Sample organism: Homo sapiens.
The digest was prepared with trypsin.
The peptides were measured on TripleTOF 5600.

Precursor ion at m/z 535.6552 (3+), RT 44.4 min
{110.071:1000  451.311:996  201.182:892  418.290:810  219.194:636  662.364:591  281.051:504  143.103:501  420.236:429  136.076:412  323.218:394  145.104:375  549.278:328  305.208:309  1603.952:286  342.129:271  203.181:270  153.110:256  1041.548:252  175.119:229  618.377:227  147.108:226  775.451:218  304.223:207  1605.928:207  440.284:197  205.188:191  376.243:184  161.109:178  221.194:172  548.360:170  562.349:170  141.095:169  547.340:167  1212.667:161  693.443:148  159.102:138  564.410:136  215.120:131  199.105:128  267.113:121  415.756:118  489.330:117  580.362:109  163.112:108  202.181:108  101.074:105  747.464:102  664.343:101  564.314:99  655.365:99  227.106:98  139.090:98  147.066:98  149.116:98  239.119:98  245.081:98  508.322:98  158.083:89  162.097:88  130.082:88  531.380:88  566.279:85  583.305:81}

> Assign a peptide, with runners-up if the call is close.
[iTRAQ8plex]-DELIHELK[iTRAQ8plex] (prob. 99%)

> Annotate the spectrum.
{"451.31": "y1", "564.41": "y2", "693.44": "y3", "415.76": "y4++", "420.24": "b1", "549.28": "b2", "662.36": "b3", "775.45": "b4", "1041.55": "b6", "110.07": "imm. H"}

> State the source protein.
Eukaryotic translation initiation factor 5B (EIF5B, O60841), residues 961 to 968.

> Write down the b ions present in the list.
b1, b2, b3, b4 and b6.